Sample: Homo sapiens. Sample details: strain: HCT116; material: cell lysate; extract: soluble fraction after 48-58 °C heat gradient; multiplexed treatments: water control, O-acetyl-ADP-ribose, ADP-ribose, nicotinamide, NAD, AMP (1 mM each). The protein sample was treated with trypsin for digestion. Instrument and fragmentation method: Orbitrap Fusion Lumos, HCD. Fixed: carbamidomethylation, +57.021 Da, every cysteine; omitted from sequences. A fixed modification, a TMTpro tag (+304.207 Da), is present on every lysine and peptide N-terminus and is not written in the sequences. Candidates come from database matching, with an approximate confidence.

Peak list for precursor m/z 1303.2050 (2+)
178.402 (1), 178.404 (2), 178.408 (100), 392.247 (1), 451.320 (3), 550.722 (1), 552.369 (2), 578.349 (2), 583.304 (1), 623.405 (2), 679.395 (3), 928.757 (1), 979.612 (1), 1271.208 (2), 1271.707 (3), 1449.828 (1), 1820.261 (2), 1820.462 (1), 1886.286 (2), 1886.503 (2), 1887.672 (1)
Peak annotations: 451.320 is y1, 552.369 is y2, 623.405 is y3, 979.612 is y7, 392.247 is b1, 578.349 is b3, 679.395 is b4, 1449.828 is y13-CH4SO, 1271.208 is precursor-CH4SO++, 1271.707 is precursor-CH4SO++ isotope
Sequences that fit:
1. SVSTPQSTGSAATM[Oxidation]TALAATK (high)
PTMs: oxidation on M14 | Elemental formula: C97[13C]14H191N25[15N]4O39S | Calculated mass: 2604.3926 Da | Precursor mass error: +1.1 ppm | Explained intensity: 15% | Backbone bonds with an ion: 7 of 20 | Protein: Synergin gamma (SYNRG, Q9UMZ2) | Protein positions: 642-662 | Species: Homo sapiens | Measured neutral mass: 2604.395 Da | Order taken from the database: V2-S3, P5-M14, T15-A18